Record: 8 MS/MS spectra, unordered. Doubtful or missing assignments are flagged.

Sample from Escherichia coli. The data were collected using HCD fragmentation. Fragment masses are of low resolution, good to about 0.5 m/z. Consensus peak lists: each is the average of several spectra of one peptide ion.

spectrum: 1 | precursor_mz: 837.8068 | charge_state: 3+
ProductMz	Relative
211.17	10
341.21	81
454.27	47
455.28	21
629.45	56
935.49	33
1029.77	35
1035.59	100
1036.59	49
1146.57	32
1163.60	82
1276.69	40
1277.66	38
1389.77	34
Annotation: 629.45 y_7, 1035.59 y_11, 1163.60 y_12, 1276.69 y_13, 1389.77 y_14, 1029.77 y_21(2+), 211.17 b_2, 454.27 b_4, 1146.57 y_12-17, 1036.59 y_11 M+1, 1277.66 y_13 M+1
Interpretation: LPDQPL[Label:13C(6)]AGKPVLIQTSSMGVIGGAR [90%]
Mods: a heavy SILAC label on L6 | Calculated mass: 2510.3986 Da | Bond coverage: 7 of 24 | Protein: Quinone reductase (chrR, P0AGE6) | Order taken from the database: L1-P2, D3-Q4, P5-V11, T15-M18, G19-R25

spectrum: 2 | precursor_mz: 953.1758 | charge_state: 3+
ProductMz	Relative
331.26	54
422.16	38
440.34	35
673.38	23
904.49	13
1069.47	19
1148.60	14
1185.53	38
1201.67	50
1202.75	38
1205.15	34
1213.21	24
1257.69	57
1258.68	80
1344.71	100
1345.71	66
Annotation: 331.26 y_3, 1257.69 y_12, 1344.71 y_13, 440.34 b_4-18, 904.49 b_19-18(2+), 1345.71 y_13 M+1
Interpretation: EVQTIFIGGGTPSLLSGPAMQTLLDGVR [60%]

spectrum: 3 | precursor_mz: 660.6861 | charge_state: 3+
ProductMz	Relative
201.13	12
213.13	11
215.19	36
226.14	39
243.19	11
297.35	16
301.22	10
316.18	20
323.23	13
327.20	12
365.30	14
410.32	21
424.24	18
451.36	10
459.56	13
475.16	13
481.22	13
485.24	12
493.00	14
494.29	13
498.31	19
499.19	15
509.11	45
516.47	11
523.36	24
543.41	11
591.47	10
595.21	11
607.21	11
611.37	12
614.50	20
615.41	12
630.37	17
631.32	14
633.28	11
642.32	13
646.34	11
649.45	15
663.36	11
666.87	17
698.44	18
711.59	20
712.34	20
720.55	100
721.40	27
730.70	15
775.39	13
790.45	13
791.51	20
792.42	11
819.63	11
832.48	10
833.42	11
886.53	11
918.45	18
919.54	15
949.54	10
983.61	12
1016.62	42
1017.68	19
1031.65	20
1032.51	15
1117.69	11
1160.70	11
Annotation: 365.30 y_3, 494.29 y_4, 791.51 y_7, 919.54 y_8, 1016.62 y_9, 509.11 y_9(2+), 1117.69 y_10, 215.19 b_2, 316.18 b_3, 201.13 y_2-17, 720.55 y_6 or y_13(2+), 792.42 y_7 M+1, 1017.68 y_9 M+1
Interpretation: DVTPQPPQTPQALLEFAK [99%]
Mods: none | Calculated mass: 1979.0364 Da | Bond coverage: 8 of 17 | Protein: Protein YnjB (ynjB, P76223) | Order taken from the database: D1-V2, P4-Q8, A12-L14, F16-K18

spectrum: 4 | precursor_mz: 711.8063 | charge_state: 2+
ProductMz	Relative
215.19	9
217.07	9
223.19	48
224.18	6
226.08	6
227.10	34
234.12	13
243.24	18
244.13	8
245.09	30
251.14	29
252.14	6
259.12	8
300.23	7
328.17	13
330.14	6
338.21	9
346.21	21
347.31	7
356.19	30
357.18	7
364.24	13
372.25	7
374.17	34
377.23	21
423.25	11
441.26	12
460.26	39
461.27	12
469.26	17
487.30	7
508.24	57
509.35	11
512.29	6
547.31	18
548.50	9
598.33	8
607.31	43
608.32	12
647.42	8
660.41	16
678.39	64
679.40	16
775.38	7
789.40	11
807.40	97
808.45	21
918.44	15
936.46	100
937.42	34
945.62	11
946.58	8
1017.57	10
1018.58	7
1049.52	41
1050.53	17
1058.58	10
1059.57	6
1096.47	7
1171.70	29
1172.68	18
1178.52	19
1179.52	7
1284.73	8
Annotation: 377.23 y_3, 508.24 y_4, 607.31 y_5, 678.39 y_6, 807.40 y_7, 936.46 y_8, 1049.52 y_9, 1178.52 y_10, 647.42 y_11(2+), 245.09 b_2, 374.17 b_3, 487.30 b_4, 660.41 y_6-18, 789.40 y_7-18, 918.44 y_8-18, 227.10 b_2-18, 356.19 b_3-18, 469.26 b_4-18, 598.33 b_5-18, 217.07 a_2, 346.21 a_3, 509.35 y_4 M+1, 608.32 y_5 M+1, 679.40 y_6 M+1, 808.45 y_7 M+1, 937.42 y_8 M+1, 1050.53 y_9 M+1, 1179.52 y_10 M+1
Interpretation: EN[Deamidated]ELEEAVMSDR [99%]
Mods: deamidation on N2 | Calculated mass: 1421.5980 Da | Bond coverage: 9 of 11 | Protein: Translation initiation factor IF-2 (infB, P0A705) | Order taken from the database: S10-R12

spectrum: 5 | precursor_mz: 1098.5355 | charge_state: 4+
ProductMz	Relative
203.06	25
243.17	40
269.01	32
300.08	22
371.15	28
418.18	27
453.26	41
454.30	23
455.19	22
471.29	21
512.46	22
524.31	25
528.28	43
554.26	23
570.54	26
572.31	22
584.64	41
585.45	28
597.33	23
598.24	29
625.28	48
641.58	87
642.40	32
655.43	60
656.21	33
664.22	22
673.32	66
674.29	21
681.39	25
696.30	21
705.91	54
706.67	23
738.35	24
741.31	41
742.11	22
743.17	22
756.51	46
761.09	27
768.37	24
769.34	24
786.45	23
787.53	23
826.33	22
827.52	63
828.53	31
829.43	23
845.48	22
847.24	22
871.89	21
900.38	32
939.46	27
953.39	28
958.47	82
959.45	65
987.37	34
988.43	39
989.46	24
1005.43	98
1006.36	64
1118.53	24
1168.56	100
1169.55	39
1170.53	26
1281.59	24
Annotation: 1005.43 y_10, 1118.53 y_11, 300.08 b_3, 572.31 b_7, 756.51 b_9, 827.52 b_10, 958.47 b_11, 1168.56 b_13, 1281.59 b_14, 203.06 y_2-17, 988.43 y_10-17, 554.26 b_7-18, 625.28 b_8-18, 738.35 b_9-18, 828.53 b_10 M+1, 989.46 y_10-17 M+1, 1006.36 y_10 M+1, 1169.55 b_13 M+1
Interpretation: LGEGSGAALAMPIIEAAC[Carbamidomethyl]AIYNNMGELAASNIVLPGNTTSDLNS [60%]

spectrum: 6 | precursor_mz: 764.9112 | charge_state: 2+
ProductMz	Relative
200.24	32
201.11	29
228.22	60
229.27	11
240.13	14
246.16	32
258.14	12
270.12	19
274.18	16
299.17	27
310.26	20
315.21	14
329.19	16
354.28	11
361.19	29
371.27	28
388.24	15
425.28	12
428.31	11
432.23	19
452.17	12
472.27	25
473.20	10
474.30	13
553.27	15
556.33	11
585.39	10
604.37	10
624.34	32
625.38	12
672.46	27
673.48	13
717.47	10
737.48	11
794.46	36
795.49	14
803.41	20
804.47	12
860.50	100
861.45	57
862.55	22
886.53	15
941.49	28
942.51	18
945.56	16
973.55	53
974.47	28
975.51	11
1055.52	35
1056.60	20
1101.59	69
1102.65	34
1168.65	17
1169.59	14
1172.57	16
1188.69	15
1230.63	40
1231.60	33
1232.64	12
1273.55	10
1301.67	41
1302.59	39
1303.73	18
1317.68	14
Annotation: 274.18 y_2, 371.27 y_3, 472.27 y_4, 585.39 y_5, 672.46 y_6, 803.41 y_7, 860.50 y_8, 973.55 y_9, 1101.59 y_10, 1230.63 y_11, 1301.67 y_12, 228.22 b_2, 299.17 b_3, 428.31 b_4, 556.33 b_5, 200.24 a_2, 473.20 y_4 M+1, 673.48 y_6 M+1, 804.47 y_7 M+1, 861.45 y_8 M+1, 974.47 y_9 M+1, 1102.65 y_10 M+1, 1231.60 y_11 M+1, 1302.59 y_12 M+1
Interpretation: NLAEQLGMSITPVR [99%]
Mods: none | Calculated mass: 1527.8079 Da | Bond coverage: 11 of 13 | Protein: HTH-type transcriptional regulator McbR (mcbR, P76114) | Order taken from the database: N1-L2, V13-R14

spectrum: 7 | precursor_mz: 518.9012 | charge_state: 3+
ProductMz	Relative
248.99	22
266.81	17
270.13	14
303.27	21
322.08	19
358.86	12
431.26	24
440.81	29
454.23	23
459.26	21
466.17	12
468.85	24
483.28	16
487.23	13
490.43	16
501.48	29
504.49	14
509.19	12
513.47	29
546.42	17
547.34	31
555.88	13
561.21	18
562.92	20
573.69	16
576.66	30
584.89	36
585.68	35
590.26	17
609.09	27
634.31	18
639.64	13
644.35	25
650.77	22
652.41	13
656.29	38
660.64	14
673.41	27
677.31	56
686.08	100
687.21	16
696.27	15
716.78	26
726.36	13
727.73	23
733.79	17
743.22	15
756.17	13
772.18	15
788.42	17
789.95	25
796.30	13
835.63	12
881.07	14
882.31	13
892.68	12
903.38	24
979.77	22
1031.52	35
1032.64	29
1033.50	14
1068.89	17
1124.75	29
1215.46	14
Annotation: 303.27 y_2, 431.26 y_3, 673.41 y_5, 788.42 y_6, 903.38 y_7, 584.89 y_9(2+), 686.08 y_11(2+), 652.41 b_6, 562.92 b_10(2+), 656.29 y_5-17
Interpretation: ALSNHEN[Deamidated]DNQQQR [75%] or ALSN[Deamidated]HENDNQQQR [20%]
Protein: Chromosome partition protein MukB (mukB, P22523)

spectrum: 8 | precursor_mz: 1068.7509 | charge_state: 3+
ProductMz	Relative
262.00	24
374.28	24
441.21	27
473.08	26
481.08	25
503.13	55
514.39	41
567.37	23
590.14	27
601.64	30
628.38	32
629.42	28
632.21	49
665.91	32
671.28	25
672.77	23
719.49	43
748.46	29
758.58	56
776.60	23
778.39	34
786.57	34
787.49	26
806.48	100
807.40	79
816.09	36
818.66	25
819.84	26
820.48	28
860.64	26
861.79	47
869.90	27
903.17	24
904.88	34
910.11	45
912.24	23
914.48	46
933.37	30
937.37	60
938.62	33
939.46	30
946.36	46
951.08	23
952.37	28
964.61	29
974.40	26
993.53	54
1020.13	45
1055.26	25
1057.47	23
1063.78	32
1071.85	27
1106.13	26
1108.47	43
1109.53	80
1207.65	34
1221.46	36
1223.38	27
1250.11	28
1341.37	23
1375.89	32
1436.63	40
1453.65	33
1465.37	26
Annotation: 374.28 y_3, 503.13 y_4, 632.21 y_5, 719.49 y_6, 806.48 y_7, 937.37 y_8, 1108.47 y_10, 1223.38 y_11, 819.84 y_16(2+), 964.61 y_19(2+)
Interpretation: NASNDGSEGM[Oxidation]LGAGTGMDAN[Deamidated]GGN[Deamidated]GNMSSEEQAR [45%] or N[Deamidated]ASNDGSEGM[Oxidation]LGAGTGMDANGGN[Deamidated]GNMSSEEQAR [10%] or N[Deamidated]ASNDGSEGMLGAGTGM[Oxidation]DANGGNGN[Deamidated]MSSEEQAR [10%] or NASNDGSEGM[Oxidation]LGAGTGMDAN[Deamidated]GGNGN[Deamidated]MSSEEQAR [5%]